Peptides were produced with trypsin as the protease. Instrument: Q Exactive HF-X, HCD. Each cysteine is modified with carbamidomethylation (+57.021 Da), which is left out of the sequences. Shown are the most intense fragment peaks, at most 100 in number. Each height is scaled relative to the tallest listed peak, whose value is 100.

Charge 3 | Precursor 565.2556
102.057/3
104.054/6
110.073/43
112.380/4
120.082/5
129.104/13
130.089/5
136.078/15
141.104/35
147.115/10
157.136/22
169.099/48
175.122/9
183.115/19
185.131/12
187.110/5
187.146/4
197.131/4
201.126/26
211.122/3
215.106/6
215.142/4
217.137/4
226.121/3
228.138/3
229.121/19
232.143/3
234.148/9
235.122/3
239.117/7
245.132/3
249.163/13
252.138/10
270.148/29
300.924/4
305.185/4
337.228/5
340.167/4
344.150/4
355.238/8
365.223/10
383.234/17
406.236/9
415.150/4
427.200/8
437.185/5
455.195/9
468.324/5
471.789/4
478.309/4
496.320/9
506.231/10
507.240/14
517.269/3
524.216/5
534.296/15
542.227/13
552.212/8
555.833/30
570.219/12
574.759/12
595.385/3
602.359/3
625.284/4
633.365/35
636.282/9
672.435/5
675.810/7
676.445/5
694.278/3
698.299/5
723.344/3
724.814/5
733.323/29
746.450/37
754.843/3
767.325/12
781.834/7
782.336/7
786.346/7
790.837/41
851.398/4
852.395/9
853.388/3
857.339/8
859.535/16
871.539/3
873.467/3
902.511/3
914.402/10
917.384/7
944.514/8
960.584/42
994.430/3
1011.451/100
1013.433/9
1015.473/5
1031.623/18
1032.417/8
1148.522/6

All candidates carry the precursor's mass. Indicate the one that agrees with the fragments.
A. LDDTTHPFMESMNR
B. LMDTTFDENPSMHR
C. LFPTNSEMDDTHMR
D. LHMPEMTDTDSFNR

A, peptide LDDTTHPFMESMNR. Matched b and y ions per candidate: 14 for A, 3 for B, 2 for C and 2 for D.

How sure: 99%
Fragment matches: immonium E 102.06, immonium M 104.05, immonium H 110.07, immonium F 120.08, y1 175.12, a2 201.13, b2 229.12, int(TTH) 340.17, b3 344.15, int(DTTH) 455.20, y8^2+ 506.23, y4 507.24, y9^2+ 574.76, y10^2+ 625.28, y5 636.28, y11^2+ 675.81, y12-NH3^2+ 724.81, y12^2+ 733.32, y6 767.33, y13-H2O^2+ 781.83, y13-H2O^2+ iso1 782.34, y13^2+ 790.84, y7 914.40, y8-NH3 994.43, y8 1011.45, y9 1148.52